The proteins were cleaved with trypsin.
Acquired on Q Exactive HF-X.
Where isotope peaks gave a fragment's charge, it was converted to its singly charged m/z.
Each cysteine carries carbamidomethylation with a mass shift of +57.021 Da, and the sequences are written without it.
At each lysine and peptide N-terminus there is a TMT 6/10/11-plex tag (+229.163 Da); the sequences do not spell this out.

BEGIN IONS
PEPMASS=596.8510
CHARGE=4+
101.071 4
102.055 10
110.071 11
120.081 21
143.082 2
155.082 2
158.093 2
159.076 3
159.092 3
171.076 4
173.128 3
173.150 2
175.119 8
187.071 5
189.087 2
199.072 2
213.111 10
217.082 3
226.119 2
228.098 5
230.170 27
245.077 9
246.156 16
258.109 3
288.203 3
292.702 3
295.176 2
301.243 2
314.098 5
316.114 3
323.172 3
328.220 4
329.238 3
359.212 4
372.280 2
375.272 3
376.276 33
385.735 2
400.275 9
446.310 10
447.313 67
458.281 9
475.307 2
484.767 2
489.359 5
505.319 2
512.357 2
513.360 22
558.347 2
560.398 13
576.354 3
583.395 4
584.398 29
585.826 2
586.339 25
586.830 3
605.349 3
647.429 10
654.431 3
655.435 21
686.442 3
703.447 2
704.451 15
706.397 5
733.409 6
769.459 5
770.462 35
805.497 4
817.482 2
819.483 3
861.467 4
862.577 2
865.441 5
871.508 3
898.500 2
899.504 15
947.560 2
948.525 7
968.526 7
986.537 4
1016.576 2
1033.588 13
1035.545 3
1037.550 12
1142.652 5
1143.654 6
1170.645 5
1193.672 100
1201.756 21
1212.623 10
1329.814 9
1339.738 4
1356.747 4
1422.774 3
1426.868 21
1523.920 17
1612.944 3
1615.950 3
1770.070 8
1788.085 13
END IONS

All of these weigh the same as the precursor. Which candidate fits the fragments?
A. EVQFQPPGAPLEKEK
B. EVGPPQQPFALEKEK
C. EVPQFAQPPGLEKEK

A fits best.

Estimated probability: 99%
What each peak is:
mz,ion
101.071,Imm-Q
102.055,Imm-E
120.081,Imm-F
226.119,int PGA
230.170,whole tag
323.172,int QPP
359.212,b1+
376.276,y1+
458.281,b2+
505.319,y2+
558.347,a3+
586.339,b3+
733.409,b4+
817.482,y11-H2O++
861.467,b5+
862.577,y3+
1201.756,y6+
1329.814,y8+
1426.868,y9+
1523.920,y10+